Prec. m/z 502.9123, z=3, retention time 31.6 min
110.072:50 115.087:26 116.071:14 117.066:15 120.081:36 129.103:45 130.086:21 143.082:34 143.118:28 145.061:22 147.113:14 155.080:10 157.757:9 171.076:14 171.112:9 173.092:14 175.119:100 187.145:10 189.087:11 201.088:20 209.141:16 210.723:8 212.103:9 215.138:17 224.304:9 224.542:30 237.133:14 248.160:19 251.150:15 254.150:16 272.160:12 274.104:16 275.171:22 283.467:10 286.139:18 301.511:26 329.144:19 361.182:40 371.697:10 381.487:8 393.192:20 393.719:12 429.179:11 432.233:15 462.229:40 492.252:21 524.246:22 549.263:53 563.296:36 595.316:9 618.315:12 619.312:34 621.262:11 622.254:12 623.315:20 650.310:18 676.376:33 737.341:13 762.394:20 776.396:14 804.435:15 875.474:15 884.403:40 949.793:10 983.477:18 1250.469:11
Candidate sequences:
1. SGEIHVFSTSTGER, confident, 99%
Mods: none; Chemical formula: C63H99N19O24; Monoisotopic mass: 1505.7110 Da; Backbone bonds with an ion: 10 of 13; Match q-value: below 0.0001; Observed mass: 1505.715 Da
Annotation:
110.072  imm. H
117.066  a2
120.081  imm. F
145.061  b2
175.119  y1
274.104  b3
361.182  y3
462.229  y4
524.246  b5
549.263  y5
595.316  a6
623.315  b6
650.310  y6
737.341  y7
884.403  y8
983.477  y9

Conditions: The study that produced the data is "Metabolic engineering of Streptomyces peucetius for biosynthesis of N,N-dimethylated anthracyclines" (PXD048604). The sample is from Streptomyces peucetius subsp. caesius. For digestion, trypsin was used. Fragmentation by HCD; spectra measured on Q Exactive HF.